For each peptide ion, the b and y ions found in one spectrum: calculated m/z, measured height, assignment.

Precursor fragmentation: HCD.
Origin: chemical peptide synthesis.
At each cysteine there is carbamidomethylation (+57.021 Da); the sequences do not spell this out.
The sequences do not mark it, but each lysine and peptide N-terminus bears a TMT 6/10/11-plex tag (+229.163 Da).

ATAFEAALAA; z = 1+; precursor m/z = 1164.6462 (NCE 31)
301.207 120 b1
402.255 140 b2
473.292 290 b3
620.361 260 b4
749.403 589 b5
820.440 679 b6
891.477 999 b7
1004.561 480 b8
1075.599 210 b9

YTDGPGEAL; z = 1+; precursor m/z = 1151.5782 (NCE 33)
393.234 230 b1
486.256 50 y5
494.281 120 b2
543.277 40 y6
609.308 999 b3
666.330 230 b4
759.352 20 y8
763.382 30 b5
820.404 80 b6
949.446 290 b7
1020.484 160 b8

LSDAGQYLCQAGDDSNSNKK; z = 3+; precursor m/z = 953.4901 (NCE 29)
343.254 280 b1
367.270 70 y2++
376.276 260 y1
424.292 50 y3++
430.286 110 b2
467.808 120 y4++
524.829 70 y5++
545.313 829 b3
568.345 999 y6++
616.350 200 b4
625.859 709 y7++
673.372 140 b5
683.372 90 y8++
711.883 260 y9++
733.534 80 y2
747.402 240 y10++
801.430 719 b6
811.431 100 y11++
847.577 70 y3
891.446 310 y12++
964.494 609 b7
1029.520 180 y14++
1048.651 70 y5
1077.578 470 b8
1122.060 130 y16++
1135.684 210 y6
1157.578 440 y17++
1215.092 70 y18++
1237.608 220 b9
1242.097 100 b19++
1250.710 160 y7
1258.608 210 y19++
1365.667 200 b10
1422.759 330 y9
1436.704 100 b11
1493.796 240 y10
1608.753 210 b13
1621.855 60 y11
1723.780 220 b14
1781.885 80 y12
1894.969 30 y13

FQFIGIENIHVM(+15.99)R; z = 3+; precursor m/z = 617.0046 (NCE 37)
175.119 100 y1
279.644 140 y4++
322.154 60 y2
336.187 30 y5++
377.239 130 b1
393.208 30 y6++
421.223 130 y3
457.729 30 y7++
505.297 779 b2
514.271 10 y8++
542.782 10 y9++
558.282 240 y4
652.366 979 b3
671.366 60 y5
714.896 20 b10++
764.430 20 b11++
765.450 320 b4
785.409 90 y6
822.471 999 b5
914.451 90 y7
935.555 170 b6
1027.535 10 y8
1064.598 110 b7
1084.557 60 y9
1178.641 140 b8
1291.725 40 b9

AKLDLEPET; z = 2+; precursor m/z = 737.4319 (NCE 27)
249.108 20 y2
301.207 20 b1
346.161 410 y3
443.792 509 b4++
475.203 10 y4
500.334 100 b5++
564.855 999 b6++
613.381 120 b7++
658.465 20 b2
677.903 529 b8++
771.549 20 b3
886.576 90 b4
999.660 60 b5
1128.703 410 b6

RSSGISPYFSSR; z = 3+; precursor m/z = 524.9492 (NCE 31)
175.119 400 y1
378.687 599 y6++
409.240 599 b6++
422.203 200 y7++
496.251 599 y4
539.298 599 b8++
612.832 400 b9++
656.348 200 b10++
659.315 599 y5
730.441 200 b5
756.367 999 y6
817.473 200 b6
843.400 400 y7

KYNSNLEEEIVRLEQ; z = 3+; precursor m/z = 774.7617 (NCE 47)
147.076 270 y1
276.119 30 y2
294.218 240 b1++
375.749 190 b2++
389.203 30 y3
432.771 519 b3++
476.287 340 b4++
533.308 999 b5++
545.304 150 y4
587.428 250 b1
589.850 340 b6++
644.373 120 y5
654.372 490 b7++
718.893 370 b8++
750.491 30 b2
757.457 190 y6
783.414 150 b9++
864.534 60 b3
886.499 110 y7
1015.542 130 y8
1065.609 100 b5
1144.584 70 y9
1257.668 40 y10

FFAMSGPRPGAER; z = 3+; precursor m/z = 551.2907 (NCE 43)
175.119 999 y1
304.162 30 y2
375.199 60 y3
377.239 669 b1
391.717 40 y7++
420.228 30 y8++
432.220 140 y4
524.307 749 b2
529.273 759 y5
564.783 30 y11++
595.344 739 b3
638.317 70 y12++
639.337 30 b10++
726.385 220 b4
813.417 100 b5
870.438 70 b6
926.480 40 y9

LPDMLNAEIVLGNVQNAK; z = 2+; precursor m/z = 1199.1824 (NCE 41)
343.254 999 b1
376.276 440 y1
447.313 330 y2
555.334 909 b3
561.356 280 y3
686.374 300 b4
689.414 230 y4
788.483 80 y5
799.459 180 b5
902.526 70 y6
913.501 220 b6
959.547 160 y7
984.539 90 b7
1072.631 90 y8
1113.581 240 b8
1171.700 50 y9
1226.665 80 b9

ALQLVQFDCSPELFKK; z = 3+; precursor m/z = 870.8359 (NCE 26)
497.347 250 y4++
610.394 500 y6++
655.434 250 b4
733.926 999 y8++
754.502 500 b5
929.003 500 y11++
978.537 250 y12++
1035.079 250 y13++
1144.656 500 b8

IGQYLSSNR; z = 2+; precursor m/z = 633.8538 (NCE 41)
175.119 739 y1
289.162 130 y2
343.254 370 b1
376.194 110 y3
400.276 240 b2
463.226 210 y4
528.334 999 b3
576.310 130 y5
691.398 839 b4
739.373 160 y6
804.482 270 b5
867.432 60 y7
891.514 140 b6
924.453 589 y8
978.546 50 b7

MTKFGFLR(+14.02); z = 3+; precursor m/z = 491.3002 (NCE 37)
189.135 999 y1
302.219 40 y2
361.211 140 b1
410.262 110 b3++
449.287 30 y3
462.258 50 b2
483.796 60 b4++
505.821 80 y6++
506.309 150 y4
512.307 390 b5++
556.345 170 y7++
585.841 460 b6++
642.383 150 b7++
653.377 100 y5